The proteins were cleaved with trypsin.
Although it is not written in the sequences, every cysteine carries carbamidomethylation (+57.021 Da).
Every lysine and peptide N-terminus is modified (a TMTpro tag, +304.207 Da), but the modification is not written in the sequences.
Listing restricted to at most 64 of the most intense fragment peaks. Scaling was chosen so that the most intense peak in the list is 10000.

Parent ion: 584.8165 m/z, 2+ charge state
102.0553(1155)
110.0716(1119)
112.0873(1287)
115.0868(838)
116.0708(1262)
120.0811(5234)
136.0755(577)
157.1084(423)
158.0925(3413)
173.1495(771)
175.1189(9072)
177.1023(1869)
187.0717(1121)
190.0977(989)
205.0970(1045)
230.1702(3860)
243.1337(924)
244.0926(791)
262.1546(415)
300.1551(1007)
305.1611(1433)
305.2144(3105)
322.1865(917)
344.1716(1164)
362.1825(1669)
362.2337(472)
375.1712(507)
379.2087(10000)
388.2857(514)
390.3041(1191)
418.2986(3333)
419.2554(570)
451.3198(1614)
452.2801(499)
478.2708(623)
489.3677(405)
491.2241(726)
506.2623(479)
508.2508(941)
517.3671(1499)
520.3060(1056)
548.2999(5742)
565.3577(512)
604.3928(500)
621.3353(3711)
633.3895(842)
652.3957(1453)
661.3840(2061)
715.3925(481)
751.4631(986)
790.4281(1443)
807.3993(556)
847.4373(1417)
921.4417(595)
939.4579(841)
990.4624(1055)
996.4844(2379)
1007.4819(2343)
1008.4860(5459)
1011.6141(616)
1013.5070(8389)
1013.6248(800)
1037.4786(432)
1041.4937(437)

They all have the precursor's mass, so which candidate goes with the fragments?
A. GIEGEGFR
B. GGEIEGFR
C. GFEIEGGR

Candidate B. Matched b and y ion counts: 9 for A, 11 for B and 3 for C.

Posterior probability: 99%
Fragment matches: 102.0553 = Imm-E, 112.0873 = Imm-R-NH3, 120.0811 = Imm-F, 157.1084 = y1-H2O, 158.0925 = y1-NH3, 175.1189 = y1, 177.1023 = GF-CO internal, 187.0717 = GE internal, 205.0970 = GF internal, 243.1337 = EI internal, 300.1551 = GEI internal, 305.1611 = y2-NH3, 305.2144 = whole tag, 322.1865 = y2, 362.1825 = y3-NH3, 362.2337 = b1, 379.2087 = y3, 419.2554 = b2, 491.2241 = y4-NH3, 508.2508 = y4, 520.3060 = a3, 548.2999 = b3, 621.3353 = y5, 633.3895 = a4, 661.3840 = b4, 790.4281 = b5, 807.3993 = y7